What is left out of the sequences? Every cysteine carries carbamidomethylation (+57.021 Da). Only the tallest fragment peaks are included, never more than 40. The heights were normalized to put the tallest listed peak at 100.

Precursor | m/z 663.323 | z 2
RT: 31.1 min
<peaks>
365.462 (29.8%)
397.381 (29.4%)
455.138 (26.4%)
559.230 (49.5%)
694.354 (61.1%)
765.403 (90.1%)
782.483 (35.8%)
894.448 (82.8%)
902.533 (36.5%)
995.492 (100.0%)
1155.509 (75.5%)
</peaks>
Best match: AVCTEAGMFALR (prob. 90%)
Formula: C56H92N16O17S2
Calculated monoisotopic mass: 1324.6268 Da
Matched intensity: 56%
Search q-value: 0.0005
Peak identities: 995.492: y9, 765.403: y7, 894.448: y8, 1155.509: y10

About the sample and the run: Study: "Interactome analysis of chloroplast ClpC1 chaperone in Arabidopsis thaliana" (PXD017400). The sample is from Arabidopsis thaliana. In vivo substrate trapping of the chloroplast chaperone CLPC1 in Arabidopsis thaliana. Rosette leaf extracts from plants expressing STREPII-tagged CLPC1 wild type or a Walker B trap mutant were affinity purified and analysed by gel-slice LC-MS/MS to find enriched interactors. Sample details: material: rosette leaf, StrepTactin affinity eluate. The proteins had been digested by trypsin. Instrument used: Q Exactive.